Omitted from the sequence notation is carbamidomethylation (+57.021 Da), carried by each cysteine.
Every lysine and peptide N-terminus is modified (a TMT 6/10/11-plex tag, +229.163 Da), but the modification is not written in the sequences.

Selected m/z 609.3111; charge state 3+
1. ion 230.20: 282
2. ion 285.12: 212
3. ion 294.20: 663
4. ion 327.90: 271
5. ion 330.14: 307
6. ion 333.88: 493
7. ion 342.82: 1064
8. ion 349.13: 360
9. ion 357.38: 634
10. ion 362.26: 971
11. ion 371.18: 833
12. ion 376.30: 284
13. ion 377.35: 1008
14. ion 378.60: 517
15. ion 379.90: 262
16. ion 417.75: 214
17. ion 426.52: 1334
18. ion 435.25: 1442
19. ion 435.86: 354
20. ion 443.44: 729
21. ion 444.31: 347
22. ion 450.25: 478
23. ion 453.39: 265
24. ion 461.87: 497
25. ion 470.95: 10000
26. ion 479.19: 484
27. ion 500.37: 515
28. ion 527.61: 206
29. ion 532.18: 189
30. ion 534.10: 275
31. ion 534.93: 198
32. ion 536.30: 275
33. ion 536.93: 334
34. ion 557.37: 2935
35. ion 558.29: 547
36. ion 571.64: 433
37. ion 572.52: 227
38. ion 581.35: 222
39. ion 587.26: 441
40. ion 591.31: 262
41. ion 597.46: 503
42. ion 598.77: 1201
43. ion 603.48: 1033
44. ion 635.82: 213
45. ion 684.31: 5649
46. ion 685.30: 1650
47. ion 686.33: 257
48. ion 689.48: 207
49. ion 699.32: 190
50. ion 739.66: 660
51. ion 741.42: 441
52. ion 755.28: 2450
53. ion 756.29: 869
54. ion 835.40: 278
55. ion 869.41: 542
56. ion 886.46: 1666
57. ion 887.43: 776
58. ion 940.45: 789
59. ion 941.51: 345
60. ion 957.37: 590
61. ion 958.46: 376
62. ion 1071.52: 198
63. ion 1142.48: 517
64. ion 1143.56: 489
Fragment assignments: [(349.13, "y3 +SSR"), (450.25, "y4 +T"), (587.26, "y5 +H"), (684.31, "y6 +P"), (342.82, "y6^2"), (755.28, "y7 +A"), (886.46, "y8 +M"), (957.37, "y9 +A"), (479.19, "y9^2"), (500.37, "b4"), (557.37, "b5 +G"), (741.42, "b7 +PS"), (371.18, "b7^2"), (869.41, "b8 +Q"), (940.45, "b9 +A"), (470.95, "b9^2"), (1071.52, "b10 +M"), (536.30, "b10^2"), (1142.48, "b11 +A"), (603.48, "p-18^3"), (558.29, "b5 iso1"), (685.30, "y6 iso1"), (756.29, "y7 iso1"), (887.43, "y8 iso1"), (941.51, "b9 iso1"), (958.46, "y9 iso1")]
Potential peptides:
1) AAAGGPSQAMAPHTSSR [firm]
Precursor error: +0.6 ppm | Bonds covered: 10 of 16 | Protein match: Inositol hexakisphosphate and diphosphoinositol-pentakisphosphate kinase 2 (Ppip5k2, Q6ZQB6) | Residues: 1092-1108 | Measured neutral mass: 1824.911 Da

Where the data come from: Species in the dataset: Homo sapiens and Mus musculus. Conditions of this sample: material: sorted blood reticulocytes; method: TMT multiplexed, SPS-MS3 with FAIMS; fraction: BPRP fraction 11. Digestion enzyme: trypsin. Note that fragmentation was by CID. The fragment scans are low resolution (about ±0.5 m/z).